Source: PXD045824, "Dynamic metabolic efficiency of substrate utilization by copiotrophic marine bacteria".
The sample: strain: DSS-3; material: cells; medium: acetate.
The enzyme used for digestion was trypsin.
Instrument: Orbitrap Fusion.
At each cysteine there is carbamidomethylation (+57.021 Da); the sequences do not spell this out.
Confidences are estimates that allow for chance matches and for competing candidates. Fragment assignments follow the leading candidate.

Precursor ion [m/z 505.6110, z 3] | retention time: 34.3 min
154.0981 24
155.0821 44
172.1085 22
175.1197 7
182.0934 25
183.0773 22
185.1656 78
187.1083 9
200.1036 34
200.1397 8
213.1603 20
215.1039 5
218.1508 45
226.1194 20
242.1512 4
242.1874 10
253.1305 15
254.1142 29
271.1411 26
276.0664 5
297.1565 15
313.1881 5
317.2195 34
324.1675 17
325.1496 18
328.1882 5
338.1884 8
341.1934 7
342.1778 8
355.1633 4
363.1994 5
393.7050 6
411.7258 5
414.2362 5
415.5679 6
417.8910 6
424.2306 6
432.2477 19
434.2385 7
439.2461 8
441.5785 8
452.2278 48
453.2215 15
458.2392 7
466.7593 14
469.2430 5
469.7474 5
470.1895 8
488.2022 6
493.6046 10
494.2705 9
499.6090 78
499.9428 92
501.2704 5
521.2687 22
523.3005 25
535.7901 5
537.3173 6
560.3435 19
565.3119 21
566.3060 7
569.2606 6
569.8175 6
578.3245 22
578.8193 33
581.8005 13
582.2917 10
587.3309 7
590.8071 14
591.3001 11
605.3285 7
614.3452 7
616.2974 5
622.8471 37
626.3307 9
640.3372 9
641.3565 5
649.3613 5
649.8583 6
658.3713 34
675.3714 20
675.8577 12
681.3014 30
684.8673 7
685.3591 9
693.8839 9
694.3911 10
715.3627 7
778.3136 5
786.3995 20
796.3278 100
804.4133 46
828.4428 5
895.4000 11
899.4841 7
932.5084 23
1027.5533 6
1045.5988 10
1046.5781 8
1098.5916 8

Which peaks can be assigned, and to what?
218.1508 = y2, 317.2195 = y3, 432.2477 = y4, 560.3435 = y5, 675.3714 = y6, 338.1884 = y6++, 804.4133 = y7, 932.5084 = y8, 466.7593 = y8++, 1045.5988 = y9, 523.3005 = y9++, 587.3309 = y10++, 622.8471 = y11++, 415.5679 = y11+++, 658.3713 = y12++, 439.2461 = y12+++, 693.8839 = y13++, 200.1036 = b2, 271.1411 = b3, 342.1778 = b4, 684.8673 = b13++, 200.1397 = y2-H2O, 414.2362 = y4-H2O, 786.3995 = y7-H2O, 393.7050 = y7-H2O++, 578.3245 = y10-H2O++, 578.8193 = y10-NH3++, 649.3613 = y12-H2O++, 649.8583 = y12-NH3++, 182.0934 = b2-H2O, 183.0773 = b2-NH3, 253.1305 = b3-H2O, 254.1142 = b3-NH3, 324.1675 = b4-H2O, 325.1496 = b4-NH3, 452.2278 = b5-H2O, 565.3119 = b6-H2O, 694.3911 = b7-NH3, 411.7258 = b8-H2O++, 469.2430 = b9-H2O++, 590.8071 = b11-H2O++, 591.3001 = b11-NH3++, 640.3372 = b12-H2O++, 675.8577 = b13-H2O++, 172.1085 = a2, 499.6090 = parent-H2O+++, 499.9428 = parent-NH3+++, 187.1083 = int(DV-CO), 215.1039 = int(DV), 242.1512 = int(QL), 242.1874 = int(LK), 313.1881 = int(AQL), 488.2022 = int(EDKD), 501.2704 = int(KEDK), 469.7474 = b9-H2O++ isotope

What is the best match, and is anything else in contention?
QAAAQLKEDKDVAK
Confidence in the match: 99%